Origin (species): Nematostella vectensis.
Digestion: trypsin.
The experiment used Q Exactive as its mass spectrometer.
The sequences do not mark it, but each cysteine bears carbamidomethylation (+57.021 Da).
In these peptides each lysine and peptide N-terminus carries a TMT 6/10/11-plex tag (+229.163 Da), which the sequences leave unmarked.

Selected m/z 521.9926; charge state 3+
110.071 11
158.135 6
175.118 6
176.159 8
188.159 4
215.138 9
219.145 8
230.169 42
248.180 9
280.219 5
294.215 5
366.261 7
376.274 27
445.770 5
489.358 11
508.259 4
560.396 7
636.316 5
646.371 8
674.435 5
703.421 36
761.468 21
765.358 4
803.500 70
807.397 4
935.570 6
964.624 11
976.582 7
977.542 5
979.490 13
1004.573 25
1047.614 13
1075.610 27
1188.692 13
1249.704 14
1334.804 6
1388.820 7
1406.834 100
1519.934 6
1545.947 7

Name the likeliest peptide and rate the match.
KTDSNAIK
Confidence: near certain

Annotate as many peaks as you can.
803.500: b3; 230.169: tag ion; 1075.610: b6; 376.274: y1; 1004.573: b5; 761.468: y5; 1047.614: a6; 1188.692: b7; 489.358: y2; 560.396: y3; 976.582: a5; 977.542: y7; 294.215: b1²⁺; 445.770: b4²⁺; 674.435: y4